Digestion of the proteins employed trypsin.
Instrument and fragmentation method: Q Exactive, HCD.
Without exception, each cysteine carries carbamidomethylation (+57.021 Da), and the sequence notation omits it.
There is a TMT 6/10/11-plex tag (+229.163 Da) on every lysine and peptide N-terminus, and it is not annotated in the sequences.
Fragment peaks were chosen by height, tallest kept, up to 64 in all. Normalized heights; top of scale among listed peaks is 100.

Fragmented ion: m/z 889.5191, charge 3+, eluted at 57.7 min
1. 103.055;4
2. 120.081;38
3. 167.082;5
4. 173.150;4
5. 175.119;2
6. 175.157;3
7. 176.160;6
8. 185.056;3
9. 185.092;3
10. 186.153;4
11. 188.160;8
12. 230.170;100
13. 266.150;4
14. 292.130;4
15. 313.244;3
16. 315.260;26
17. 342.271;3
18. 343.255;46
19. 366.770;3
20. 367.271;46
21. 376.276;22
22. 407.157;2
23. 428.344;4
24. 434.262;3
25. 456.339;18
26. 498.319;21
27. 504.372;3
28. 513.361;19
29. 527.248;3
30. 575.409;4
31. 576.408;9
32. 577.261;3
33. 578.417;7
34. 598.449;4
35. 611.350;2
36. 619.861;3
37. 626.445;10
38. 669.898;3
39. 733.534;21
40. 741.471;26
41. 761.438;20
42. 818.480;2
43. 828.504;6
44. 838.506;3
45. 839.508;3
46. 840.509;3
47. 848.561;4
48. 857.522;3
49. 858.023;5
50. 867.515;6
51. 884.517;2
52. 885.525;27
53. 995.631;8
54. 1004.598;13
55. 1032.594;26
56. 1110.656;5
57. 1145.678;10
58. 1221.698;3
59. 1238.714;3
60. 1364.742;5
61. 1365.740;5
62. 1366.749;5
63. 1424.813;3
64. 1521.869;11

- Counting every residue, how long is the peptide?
  Length: 18 residues.

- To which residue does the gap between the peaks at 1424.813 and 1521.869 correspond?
  The gap equals 97.056 and corresponds to proline (P), which has a residue mass of 97.053.

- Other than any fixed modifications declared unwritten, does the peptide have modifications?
  None.

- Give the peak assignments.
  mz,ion
376.276,y1
733.534,y2
367.271,y2++
848.561,y3
995.631,y4
498.319,y4++
1110.656,y5
1238.714,y6
619.861,y6++
1424.813,y8
1521.869,y9
761.438,y9++
343.255,b1
456.339,b2
513.361,b3
626.445,b4
741.471,b5
828.504,b6
885.525,b7
1032.594,b8
1145.678,b9
1221.698,y6-NH3
611.350,y6-NH3++
867.515,b7-H2O
315.260,a1
428.344,a2
598.449,a4
1004.598,a8
167.082,int. PS-H2O
185.092,int. PS
292.130,int. SGF
407.157,int. DSGF
527.248,int. PSVQD
120.081,immonium F
230.170,cleaved tag

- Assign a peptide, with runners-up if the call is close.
  IIGLDSGFIPSVQDFDKK, very strong

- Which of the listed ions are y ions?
  y1, y2, y3, y4, y5, y6, y8 and y9.

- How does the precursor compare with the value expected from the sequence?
  Referenced to the computed m/z of 889.5173, the error is +2.1 ppm.